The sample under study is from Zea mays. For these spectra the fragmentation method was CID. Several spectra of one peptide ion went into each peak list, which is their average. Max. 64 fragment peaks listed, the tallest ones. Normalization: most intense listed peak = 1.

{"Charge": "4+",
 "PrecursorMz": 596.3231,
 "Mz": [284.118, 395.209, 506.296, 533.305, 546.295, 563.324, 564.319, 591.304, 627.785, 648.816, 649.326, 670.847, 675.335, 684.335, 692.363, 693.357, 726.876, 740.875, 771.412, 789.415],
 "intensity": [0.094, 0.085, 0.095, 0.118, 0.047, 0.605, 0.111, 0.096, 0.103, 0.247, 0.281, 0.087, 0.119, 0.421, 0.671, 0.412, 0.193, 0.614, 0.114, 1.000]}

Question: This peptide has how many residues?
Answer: Length: 21 residues.

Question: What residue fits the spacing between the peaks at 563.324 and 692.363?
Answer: They sit 129.039 apart, and that matches glutamate (E) (residue mass 129.043).

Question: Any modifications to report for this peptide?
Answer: No, nothing to report.

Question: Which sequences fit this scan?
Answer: KFEKPPEPDLDALLPEGFLAR, probability 99%

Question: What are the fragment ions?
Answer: 284.118 int. PEG, 395.209 y7++, 506.296 y4+, 533.305 b4+, 546.295 y5-NH3+, 563.324 y5+, 564.319 y5+ isotope, 591.304 b10++, 648.816 b11++, 649.326 b11++ isotope, 675.335 b18+++, 684.335 b12++, 692.363 y6+, 693.357 y6+ isotope, 740.875 b13++, 771.412 y7-H2O+, 789.415 y7+

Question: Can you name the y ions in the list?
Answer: y4, y5, y6 and y7.